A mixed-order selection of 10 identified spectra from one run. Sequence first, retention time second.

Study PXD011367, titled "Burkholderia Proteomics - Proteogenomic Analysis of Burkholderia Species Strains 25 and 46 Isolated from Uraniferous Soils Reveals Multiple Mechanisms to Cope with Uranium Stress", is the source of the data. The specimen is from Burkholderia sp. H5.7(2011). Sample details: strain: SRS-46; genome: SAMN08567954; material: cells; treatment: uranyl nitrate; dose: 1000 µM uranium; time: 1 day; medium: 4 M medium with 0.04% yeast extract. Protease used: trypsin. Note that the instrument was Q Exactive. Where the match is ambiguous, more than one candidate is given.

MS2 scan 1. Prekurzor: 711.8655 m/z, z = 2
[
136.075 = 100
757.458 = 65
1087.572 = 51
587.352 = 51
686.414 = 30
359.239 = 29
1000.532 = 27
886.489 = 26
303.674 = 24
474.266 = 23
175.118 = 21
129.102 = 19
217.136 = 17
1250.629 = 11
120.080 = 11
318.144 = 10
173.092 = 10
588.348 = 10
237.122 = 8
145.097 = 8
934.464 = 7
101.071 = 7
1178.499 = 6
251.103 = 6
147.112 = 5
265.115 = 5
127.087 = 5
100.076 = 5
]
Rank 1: ATYSNEAVLDALR
Probability correct: 0.99
Other candidates: none close
Fragment matches:
* 136.075 = immonium Y
* 145.097 = a2
* 173.092 = b2
* 175.118 = y1
* 237.122 = int. TY-CO
* 251.103 = int. YS
* 265.115 = int. TY
* 318.144 = b3-H2O
* 359.239 = y3
* 474.266 = y4
* 587.352 = y5
* 686.414 = y6
* 757.458 = y7
* 886.489 = y8
* 1000.532 = y9
* 1087.572 = y10
* 1250.629 = y11
Retention time: 40.9 min

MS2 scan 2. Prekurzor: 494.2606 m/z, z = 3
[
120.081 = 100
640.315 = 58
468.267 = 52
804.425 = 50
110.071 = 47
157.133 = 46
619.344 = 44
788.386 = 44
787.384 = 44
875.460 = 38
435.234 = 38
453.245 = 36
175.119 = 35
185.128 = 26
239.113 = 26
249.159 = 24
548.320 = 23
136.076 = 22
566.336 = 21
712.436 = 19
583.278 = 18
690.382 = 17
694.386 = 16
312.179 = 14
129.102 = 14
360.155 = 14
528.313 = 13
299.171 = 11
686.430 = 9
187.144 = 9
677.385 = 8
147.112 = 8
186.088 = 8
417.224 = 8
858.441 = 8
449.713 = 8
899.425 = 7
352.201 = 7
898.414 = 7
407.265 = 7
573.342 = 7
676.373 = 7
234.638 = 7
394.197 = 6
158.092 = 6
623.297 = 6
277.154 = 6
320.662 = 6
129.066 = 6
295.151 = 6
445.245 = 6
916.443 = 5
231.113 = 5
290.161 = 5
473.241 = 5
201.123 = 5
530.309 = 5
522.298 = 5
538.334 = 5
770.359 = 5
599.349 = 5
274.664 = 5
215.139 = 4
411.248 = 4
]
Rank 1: HTLTLQFGDGVHR
Probability correct: 0.99
Other candidates: none close
Fragment matches:
* 110.071 = immonium H
* 120.081 = immonium F
* 158.092 = y1-NH3
* 175.119 = y1
* 187.144 = int. TL-CO
* 215.139 = int. TL
* 234.638 = y4++
* 239.113 = b2
* 274.664 = b5-H2O++
* 295.151 = y2-NH3
* 312.179 = y2
* 320.662 = y6++
* 352.201 = b3
* 394.197 = y7++
* 411.248 = y3
* 435.234 = b4-H2O
* 449.713 = y8-NH3++
* 453.245 = b4
* 468.267 = y4
* 538.334 = a5
* 548.320 = b5-H2O
* 566.336 = b5
* 623.297 = y6-NH3
* 640.315 = y6
* 676.373 = b6-H2O
* 694.386 = b6
* 770.359 = y7-NH3
* 787.384 = y7
* 788.386 = y7 isotope
* 898.414 = y8-NH3
* 899.425 = y8-NH3 isotope
Probably co-isolated: IANAPDFIK [z=2] - y1 147.112, b2 185.128, b3 299.171, y3 407.265, y5 619.344, y6 690.382, y7 804.425, y8 875.460
Retention time: 34.0 min

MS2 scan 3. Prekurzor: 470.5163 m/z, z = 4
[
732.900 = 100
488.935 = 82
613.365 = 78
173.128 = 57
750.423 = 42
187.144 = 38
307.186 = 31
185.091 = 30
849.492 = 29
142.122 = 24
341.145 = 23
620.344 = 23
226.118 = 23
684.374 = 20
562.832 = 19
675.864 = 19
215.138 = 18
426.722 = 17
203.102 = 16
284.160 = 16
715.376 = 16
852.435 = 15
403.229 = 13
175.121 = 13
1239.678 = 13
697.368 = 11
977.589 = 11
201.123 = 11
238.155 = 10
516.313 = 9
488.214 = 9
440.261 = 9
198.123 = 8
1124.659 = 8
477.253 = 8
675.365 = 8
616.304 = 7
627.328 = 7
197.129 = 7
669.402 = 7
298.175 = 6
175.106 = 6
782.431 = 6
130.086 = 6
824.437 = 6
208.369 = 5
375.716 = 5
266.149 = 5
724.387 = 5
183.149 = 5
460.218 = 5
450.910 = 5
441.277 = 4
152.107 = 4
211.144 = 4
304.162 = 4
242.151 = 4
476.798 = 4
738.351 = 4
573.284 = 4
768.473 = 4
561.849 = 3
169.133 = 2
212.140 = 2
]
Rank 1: ITTVPENFKVHPLVER
Probability correct: 0.99
Other candidates: none close
Fragment matches:
* 173.128 = int. TV-CO
* 175.106 = int. TT-CO
* 175.121 = y1
* 183.149 = int. PL-CO
* 185.091 = int. TT-H2O
* 187.144 = a2
* 197.129 = b2-H2O
* 201.123 = int. TV
* 203.102 = int. TT
* 211.144 = int. PL
* 215.138 = b2
* 298.175 = b3-H2O
* 304.162 = y2
* 307.186 = y5++
* 341.145 = int. PEN
* 375.716 = y6++
* 403.229 = y3
* 488.214 = int. PENF
* 488.935 = y12+++
* 516.313 = y4
* 562.832 = y9++
* 613.365 = y5
* 616.304 = int. PENFK
* 675.365 = y11-H2O++
* 675.864 = y11-NH3++
* 684.374 = y11++
* 715.376 = int. PENFKV
* 724.387 = y12-NH3++
* 732.900 = y12++
* 750.423 = y6
* 782.431 = y13++
* 824.437 = y14-NH3++
* 849.492 = y7
* 977.589 = y8
* 1124.659 = y9
Retention time: 40.8 min

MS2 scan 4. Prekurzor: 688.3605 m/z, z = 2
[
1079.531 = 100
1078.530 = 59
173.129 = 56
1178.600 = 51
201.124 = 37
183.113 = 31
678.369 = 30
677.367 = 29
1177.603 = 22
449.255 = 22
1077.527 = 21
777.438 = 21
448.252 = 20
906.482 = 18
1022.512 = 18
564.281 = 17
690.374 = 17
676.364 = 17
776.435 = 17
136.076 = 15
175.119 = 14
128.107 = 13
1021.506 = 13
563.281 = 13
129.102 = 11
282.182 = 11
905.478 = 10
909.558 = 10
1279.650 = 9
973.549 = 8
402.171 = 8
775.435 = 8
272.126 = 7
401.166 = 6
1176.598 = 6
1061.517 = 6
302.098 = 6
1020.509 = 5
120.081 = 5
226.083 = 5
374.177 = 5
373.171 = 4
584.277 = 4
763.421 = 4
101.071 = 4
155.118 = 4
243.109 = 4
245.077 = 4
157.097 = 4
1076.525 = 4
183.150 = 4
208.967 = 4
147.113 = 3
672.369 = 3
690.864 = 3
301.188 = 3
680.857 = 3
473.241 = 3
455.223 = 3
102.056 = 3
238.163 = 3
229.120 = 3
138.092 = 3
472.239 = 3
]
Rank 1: VTVGDEVLDSSVR
Probability correct: 0.99
Other candidates: none close
Fragment matches:
* 102.056 = immonium E
* 173.129 = a2
* 175.119 = y1
* 183.113 = b2-H2O
* 201.124 = b2
* 272.126 = int. VGD
* 282.182 = b3-H2O
* 302.098 = int. GDE
* 373.171 = int. TVGD
* 401.166 = int. VGDE
* 448.252 = y4
* 472.239 = b5
* 563.281 = y5
* 676.364 = y6
* 775.435 = y7
* 1076.525 = y10
Retention time: 36.4 min

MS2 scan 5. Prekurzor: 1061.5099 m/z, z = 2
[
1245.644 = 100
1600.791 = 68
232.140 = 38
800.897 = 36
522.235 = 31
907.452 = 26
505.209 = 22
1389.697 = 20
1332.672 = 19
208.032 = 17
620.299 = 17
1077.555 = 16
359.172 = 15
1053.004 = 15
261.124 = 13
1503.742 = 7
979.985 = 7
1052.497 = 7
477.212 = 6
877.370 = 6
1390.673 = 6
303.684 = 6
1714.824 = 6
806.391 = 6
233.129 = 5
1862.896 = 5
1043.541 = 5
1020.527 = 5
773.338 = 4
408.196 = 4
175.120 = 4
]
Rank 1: YPFNPNGSPAGITSVTTADGR
Probability correct: 0.99
Other candidates: none close
Fragment matches:
* 175.120 = y1
* 232.140 = y2
* 233.129 = a2
* 261.124 = b2
* 359.172 = int. PFN
* 408.196 = b3
* 505.209 = b4-NH3
* 522.235 = b4
* 620.299 = y6
* 773.338 = b7-NH3
* 800.897 = y17++
* 806.391 = y8
* 877.370 = b8
* 907.452 = y9
* 979.985 = y20++
* 1020.527 = y10
* 1052.497 = p-H2O++
* 1053.004 = p-NH3++
* 1077.555 = y11
* 1245.644 = y13
* 1332.672 = y14
* 1389.697 = y15
* 1503.742 = y16
* 1600.791 = y17
* 1714.824 = y18
Retention time: 41.2 min

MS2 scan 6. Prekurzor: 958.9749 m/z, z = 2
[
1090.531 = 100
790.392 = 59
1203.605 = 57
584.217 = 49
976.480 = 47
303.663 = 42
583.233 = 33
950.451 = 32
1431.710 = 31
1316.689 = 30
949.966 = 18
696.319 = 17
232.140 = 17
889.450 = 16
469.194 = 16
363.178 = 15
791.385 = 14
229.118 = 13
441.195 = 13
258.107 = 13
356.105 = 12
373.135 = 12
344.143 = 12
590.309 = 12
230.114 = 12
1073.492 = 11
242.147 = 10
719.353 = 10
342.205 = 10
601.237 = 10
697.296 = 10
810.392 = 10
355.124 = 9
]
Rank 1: QEDLDLLNSVAENIMGR
Probability correct: 0.99
Other candidates: none close
Fragment matches:
* 229.118 = int. DL
* 230.114 = a2
* 232.140 = y2
* 258.107 = b2
* 344.143 = int. DLD
* 355.124 = b3-H2O
* 356.105 = b3-NH3
* 363.178 = y3
* 373.135 = b3
* 469.194 = b4-NH3
* 583.233 = b5-H2O
* 584.217 = b5-NH3
* 590.309 = y5
* 601.237 = b5
* 696.319 = b6-H2O
* 697.296 = b6-NH3
* 719.353 = y6
* 790.392 = y7
* 810.392 = b7-NH3
* 889.450 = y8
* 949.966 = p-H2O++
* 950.451 = p-NH3++
* 976.480 = y9
* 1073.492 = y10-NH3
* 1090.531 = y10
* 1203.605 = y11
* 1316.689 = y12
* 1431.710 = y13
Retention time: 55.4 min

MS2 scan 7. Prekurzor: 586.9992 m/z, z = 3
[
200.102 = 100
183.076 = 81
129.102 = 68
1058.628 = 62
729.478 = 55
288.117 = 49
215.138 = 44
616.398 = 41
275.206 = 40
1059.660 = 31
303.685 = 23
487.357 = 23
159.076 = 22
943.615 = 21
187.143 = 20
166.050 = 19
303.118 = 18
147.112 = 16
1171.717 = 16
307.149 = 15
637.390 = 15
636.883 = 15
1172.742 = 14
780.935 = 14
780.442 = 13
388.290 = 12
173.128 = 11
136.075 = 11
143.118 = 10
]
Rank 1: AQTGETLDTLLEVIKK
Probability correct: 0.99
Other candidates: none close
Fragment matches:
* 129.102 = y1-H2O
* 147.112 = y1
* 159.076 = int. TG
* 183.076 = b2-NH3
* 187.143 = int. TL-CO
* 200.102 = b2
* 215.138 = int. TL
* 275.206 = y2
* 288.117 = int. TGE
* 388.290 = y3
* 487.357 = y4
* 616.398 = y5
* 636.883 = y11++
* 637.390 = y11++ isotope
* 729.478 = y6
* 780.442 = y14++
* 943.615 = y8
* 1171.717 = y10
Retention time: 55.0 min

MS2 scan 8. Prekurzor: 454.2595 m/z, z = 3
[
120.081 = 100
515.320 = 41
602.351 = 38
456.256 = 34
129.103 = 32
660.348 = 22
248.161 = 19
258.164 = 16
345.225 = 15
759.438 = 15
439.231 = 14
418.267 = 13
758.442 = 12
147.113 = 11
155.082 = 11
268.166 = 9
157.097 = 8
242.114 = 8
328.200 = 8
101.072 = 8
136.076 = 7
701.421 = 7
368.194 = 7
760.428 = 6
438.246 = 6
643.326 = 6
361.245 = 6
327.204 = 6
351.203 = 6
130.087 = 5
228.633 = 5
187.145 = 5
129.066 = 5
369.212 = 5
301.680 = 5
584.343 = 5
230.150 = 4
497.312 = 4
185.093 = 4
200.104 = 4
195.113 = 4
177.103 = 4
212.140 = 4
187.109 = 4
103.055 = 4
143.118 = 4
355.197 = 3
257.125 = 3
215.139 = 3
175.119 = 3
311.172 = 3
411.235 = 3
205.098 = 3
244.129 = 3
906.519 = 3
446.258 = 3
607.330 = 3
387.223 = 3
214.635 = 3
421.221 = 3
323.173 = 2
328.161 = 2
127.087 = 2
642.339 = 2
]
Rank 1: KAGAQFGVSPGLTK
Probability correct: 0.99
Other candidates: none close
Fragment matches:
* 101.072 = immonium Q
* 120.081 = immonium F
* 127.087 = int. PG-CO
* 129.066 = int. AG
* 129.103 = y1-H2O
* 130.087 = y1-NH3
* 147.113 = y1
* 155.082 = int. PG
* 157.097 = int. GV
* 177.103 = int. FG-CO
* 185.093 = int. SP
* 187.109 = int. VS
* 187.145 = int. LT-CO
* 200.104 = int. AQ
* 205.098 = int. FG
* 215.139 = int. LT
* 228.633 = b5++
* 230.150 = y2-H2O
* 242.114 = int. SPG
* 244.129 = int. GVS
* 248.161 = y2
* 257.125 = int. GAQ
* 258.164 = y5++
* 268.166 = int. PGL
* 301.680 = y6++
* 311.172 = b4-NH3
* 328.161 = int. AGAQ
* 328.200 = b4
* 355.197 = int. SPGL
* 361.245 = y3
* 369.212 = int. PGLT
* 418.267 = y4
* 438.246 = b5-H2O
* 439.231 = b5-NH3
* 456.256 = b5
* 497.312 = y5-H2O
* 515.320 = y5
* 584.343 = y6-H2O
* 602.351 = y6
* 642.339 = b7-H2O
* 643.326 = b7-NH3
* 660.348 = b7
* 701.421 = y7
* 758.442 = y8
Retention time: 28.4 min

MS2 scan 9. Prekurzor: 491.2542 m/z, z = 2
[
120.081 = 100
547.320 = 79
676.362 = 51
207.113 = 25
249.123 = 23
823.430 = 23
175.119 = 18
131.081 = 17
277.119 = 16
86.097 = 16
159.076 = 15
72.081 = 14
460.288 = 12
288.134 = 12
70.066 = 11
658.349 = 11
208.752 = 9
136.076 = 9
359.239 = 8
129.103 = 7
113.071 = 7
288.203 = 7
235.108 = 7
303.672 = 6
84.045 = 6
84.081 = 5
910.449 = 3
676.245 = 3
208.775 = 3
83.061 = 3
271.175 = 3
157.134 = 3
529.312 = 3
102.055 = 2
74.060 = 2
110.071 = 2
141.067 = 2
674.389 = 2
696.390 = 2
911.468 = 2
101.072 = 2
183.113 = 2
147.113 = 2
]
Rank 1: ASFESTALR
Probability correct: 0.99
Other candidates: none close
Fragment matches:
* 74.060 = immonium T
* 84.045 = immonium E-H2O
* 86.097 = immonium L/I
* 102.055 = immonium E
* 120.081 = immonium F
* 131.081 = a2
* 141.067 = b2-H2O
* 159.076 = b2
* 175.119 = y1
* 207.113 = int. SF-CO
* 235.108 = int. SF
* 249.123 = int. FE-CO
* 271.175 = y2-NH3
* 277.119 = int. FE
* 288.134 = b3-H2O
* 288.203 = y2
* 359.239 = y3
* 460.288 = y4
* 529.312 = y5-H2O
* 547.320 = y5
* 658.349 = y6-H2O
* 676.362 = y6
* 823.430 = y7
Retention time: 29.3 min

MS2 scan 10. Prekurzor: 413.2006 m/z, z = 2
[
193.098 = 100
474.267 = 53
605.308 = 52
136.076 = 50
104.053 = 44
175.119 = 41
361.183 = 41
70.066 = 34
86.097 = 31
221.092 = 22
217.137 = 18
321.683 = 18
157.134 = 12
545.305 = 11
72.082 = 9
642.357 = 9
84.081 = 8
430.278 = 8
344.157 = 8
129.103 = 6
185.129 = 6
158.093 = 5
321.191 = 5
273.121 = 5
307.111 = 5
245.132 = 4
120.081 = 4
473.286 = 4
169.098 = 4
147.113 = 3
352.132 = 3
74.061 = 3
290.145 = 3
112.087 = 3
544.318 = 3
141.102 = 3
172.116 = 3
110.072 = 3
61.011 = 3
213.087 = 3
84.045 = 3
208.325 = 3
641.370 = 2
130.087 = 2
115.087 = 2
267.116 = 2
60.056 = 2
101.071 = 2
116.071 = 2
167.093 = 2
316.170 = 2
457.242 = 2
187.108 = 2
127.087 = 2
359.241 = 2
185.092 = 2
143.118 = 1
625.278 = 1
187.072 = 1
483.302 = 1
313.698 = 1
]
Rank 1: GYMIADR
Probability correct: 0.99
Other candidates: none close
Fragment matches:
* 86.097 = immonium L/I
* 104.053 = immonium M
* 112.087 = immonium R-NH3
* 136.076 = immonium Y
* 157.134 = int. IA-CO
* 158.093 = y1-NH3
* 175.119 = y1
* 185.129 = int. IA
* 187.072 = int. AD
* 193.098 = a2
* 217.137 = int. MI-CO
* 221.092 = b2
* 245.132 = int. MI
* 273.121 = y2-NH3
* 290.145 = y2
* 316.170 = int. MIA
* 344.157 = y3-NH3
* 352.132 = b3
* 361.183 = y3
* 457.242 = y4-NH3
* 474.267 = y4
* 605.308 = y5
Retention time: 26.9 min